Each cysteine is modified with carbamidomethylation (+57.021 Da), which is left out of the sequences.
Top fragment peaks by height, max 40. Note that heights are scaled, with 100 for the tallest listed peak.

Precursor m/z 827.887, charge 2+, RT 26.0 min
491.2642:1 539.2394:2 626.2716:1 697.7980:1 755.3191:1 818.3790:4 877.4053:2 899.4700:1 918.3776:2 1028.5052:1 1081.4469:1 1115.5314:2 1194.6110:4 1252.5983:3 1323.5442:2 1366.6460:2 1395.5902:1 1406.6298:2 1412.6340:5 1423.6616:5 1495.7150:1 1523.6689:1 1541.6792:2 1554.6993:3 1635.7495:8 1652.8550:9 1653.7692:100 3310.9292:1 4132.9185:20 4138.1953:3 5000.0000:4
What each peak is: 1412.63 y11; 1541.68 y12; 877.41 y7; 1395.59 y11-NH3; 491.26 y4; 1523.67 y12-H2O
Assignment: IEYDEKEQECLAK
ID confidence: highly likely
PTMs: only the fixed ones; Chemical formula: C70H111N17O27S; Theoretical neutral mass: 1653.7556 Da; Share of listed intensity explained: 6%; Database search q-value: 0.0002; Precursor neutral mass: 1653.759 Da; Order taken from the database: Y3-K6, E7-E9, C10-K13
Probable co-eluting peptide: VMGNHSEYYQNALK, charge 2, m/z 827.39; its peaks: 539.24 b5; 626.27 b6; 755.32 b7; 918.38 b8; 1028.51 y8; 1081.45 b9; 1115.53 y9; 1252.60 y10; 1323.54 b11; 1366.65 y11; 1423.66 y12; 1554.70 y13

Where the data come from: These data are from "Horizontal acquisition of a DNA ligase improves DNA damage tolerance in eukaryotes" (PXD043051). The sample is from Adineta vaga. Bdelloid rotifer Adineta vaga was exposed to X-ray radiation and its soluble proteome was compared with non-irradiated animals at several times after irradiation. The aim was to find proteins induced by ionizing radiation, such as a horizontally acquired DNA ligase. The sample: material: whole animal soluble protein extract. Proteins were proteolysed with trypsin. The data come from timsTOF Pro.